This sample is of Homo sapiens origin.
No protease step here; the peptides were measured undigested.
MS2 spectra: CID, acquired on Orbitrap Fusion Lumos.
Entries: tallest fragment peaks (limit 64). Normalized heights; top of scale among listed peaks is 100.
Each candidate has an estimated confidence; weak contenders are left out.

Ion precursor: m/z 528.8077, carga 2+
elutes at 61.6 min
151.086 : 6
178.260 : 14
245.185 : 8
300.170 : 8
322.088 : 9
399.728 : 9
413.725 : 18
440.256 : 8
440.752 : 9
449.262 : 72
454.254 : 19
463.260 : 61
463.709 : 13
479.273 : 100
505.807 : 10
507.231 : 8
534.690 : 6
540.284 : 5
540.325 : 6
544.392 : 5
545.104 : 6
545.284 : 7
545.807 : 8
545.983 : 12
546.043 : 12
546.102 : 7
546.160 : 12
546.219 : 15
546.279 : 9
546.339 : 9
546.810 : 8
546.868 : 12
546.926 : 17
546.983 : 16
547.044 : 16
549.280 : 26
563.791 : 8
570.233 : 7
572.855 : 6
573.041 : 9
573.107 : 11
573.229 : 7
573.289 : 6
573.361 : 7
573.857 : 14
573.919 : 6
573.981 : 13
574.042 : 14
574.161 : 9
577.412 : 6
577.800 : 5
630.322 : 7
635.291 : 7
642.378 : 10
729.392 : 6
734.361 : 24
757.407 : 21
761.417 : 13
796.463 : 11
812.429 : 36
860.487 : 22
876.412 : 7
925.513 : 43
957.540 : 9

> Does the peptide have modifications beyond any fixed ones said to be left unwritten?
Negative.

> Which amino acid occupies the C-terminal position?
Leucine or isoleucine (L/I)

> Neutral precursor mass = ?
A neutral mass of 1055.601 Da follows from (m/z − 1.00728) × 2.

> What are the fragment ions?
y2 245.185 | b8-H2O^2 454.254 | b8^2 463.260 | y8^2 479.273 | y6 761.417 | b7 812.429 | y7 860.487 | b8 925.513 | y8 957.540

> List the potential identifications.
VPVKDSWLL
ID confidence: secure, 99%

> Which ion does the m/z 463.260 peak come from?
Identity of m/z 463.260: b8^2 - the first 8 residues (VPVKDSWL), charge 2+.

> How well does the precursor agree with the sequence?
Compared with the calculated m/z (528.8080), the error amounts to -0.6 ppm.

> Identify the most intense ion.
Ion: y8^2. m/z: 479.273. Corresponds to the last 8 residues (PVKDSWLL), charge 2+.